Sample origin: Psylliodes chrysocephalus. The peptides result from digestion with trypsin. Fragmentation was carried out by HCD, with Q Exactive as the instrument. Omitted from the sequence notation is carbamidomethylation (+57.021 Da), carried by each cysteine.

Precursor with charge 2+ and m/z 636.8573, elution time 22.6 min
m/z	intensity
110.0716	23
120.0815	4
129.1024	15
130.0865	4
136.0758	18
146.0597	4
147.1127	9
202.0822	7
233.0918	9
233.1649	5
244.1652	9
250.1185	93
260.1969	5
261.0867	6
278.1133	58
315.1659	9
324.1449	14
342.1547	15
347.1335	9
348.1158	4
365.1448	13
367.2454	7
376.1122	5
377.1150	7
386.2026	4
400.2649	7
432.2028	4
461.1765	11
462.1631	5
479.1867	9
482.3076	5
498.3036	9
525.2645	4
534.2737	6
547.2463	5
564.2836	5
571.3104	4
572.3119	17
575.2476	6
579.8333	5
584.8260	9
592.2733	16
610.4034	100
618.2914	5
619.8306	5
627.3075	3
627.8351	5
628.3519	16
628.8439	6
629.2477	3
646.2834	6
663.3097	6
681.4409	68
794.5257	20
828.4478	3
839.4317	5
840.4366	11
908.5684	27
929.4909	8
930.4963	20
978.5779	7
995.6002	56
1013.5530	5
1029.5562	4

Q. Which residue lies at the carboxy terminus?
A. Lysine, written K.

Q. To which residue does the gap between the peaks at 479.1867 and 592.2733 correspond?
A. Between the peaks lies a gap of 113.0866, matching leucine or isoleucine (L/I), for which the residue mass is 113.0841.

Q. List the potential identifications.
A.
* NYSNLAPIRPK	99%

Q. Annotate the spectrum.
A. [(610.4034, "y5"), (250.1185, "a2"), (681.4409, "y6"), (278.1133, "b2"), (995.6002, "y9"), (908.5684, "y8"), (794.5257, "y7"), (136.0758, "imm. Y"), (592.2733, "b5"), (129.1024, "y1-H2O"), (365.1448, "b3"), (461.1765, "b4-H2O"), (498.3036, "y9++"), (147.1127, "y1"), (347.1335, "b3-H2O"), (244.1652, "y2"), (315.1659, "int. SNL"), (479.1867, "b4"), (367.2454, "int. PIR"), (978.5779, "y9-NH3"), (400.2649, "y3"), (202.0822, "int. SN"), (575.2476, "b5-NH3"), (646.2834, "b6-NH3"), (261.0867, "b2-NH3"), (663.3097, "b6"), (579.8333, "y10++"), (462.1631, "b4-NH3"), (1029.5562, "b9"), (130.0865, "y1-NH3"), (386.2026, "int. SNLA"), (348.1158, "b3-NH3")]

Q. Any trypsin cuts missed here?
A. None.